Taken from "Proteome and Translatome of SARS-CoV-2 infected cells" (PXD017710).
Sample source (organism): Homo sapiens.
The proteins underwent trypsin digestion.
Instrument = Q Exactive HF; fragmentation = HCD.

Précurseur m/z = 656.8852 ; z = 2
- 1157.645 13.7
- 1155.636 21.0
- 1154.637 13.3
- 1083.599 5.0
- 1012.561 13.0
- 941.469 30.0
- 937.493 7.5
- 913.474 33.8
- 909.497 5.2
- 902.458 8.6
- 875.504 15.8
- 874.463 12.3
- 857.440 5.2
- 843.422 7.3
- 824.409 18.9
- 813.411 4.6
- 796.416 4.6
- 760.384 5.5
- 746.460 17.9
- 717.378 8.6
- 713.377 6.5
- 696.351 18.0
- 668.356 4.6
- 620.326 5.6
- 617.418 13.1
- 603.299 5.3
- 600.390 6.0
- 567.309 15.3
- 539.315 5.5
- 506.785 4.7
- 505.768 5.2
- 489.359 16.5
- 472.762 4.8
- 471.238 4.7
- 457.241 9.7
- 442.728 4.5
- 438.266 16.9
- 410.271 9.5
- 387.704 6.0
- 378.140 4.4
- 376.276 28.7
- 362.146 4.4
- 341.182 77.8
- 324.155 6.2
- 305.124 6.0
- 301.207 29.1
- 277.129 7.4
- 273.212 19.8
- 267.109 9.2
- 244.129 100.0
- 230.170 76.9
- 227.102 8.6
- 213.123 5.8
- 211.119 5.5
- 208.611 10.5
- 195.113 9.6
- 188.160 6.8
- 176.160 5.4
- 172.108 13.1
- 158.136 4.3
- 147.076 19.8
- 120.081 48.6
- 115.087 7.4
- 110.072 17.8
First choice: [TMT6plex]-AHEEQLK[TMT6plex] (secure)
Modifications: a TMT 6/10/11-plex tag on the N-terminus and a TMT 6/10/11-plex tag on K7
Calculated mass: 1311.7552 Da
Precursor mass error: +0.5 ppm
Matched intensity: 39%
Species: Homo sapiens
Stretches of unproven order: none
Ions assigned: y1 376.276; y2 489.359; y3 617.418; y4 746.460; y5 875.504; y6 1012.561; y6²⁺ 506.785; b1 301.207; b2 438.266; b3 567.309; b4 696.351; b5 824.409; b6 937.493; y3-NH3 600.390; a1 273.212; a2 410.271; a3 539.315; a4 668.356; a5 796.416; a6 909.497; immonium H 110.072; tag ion 230.170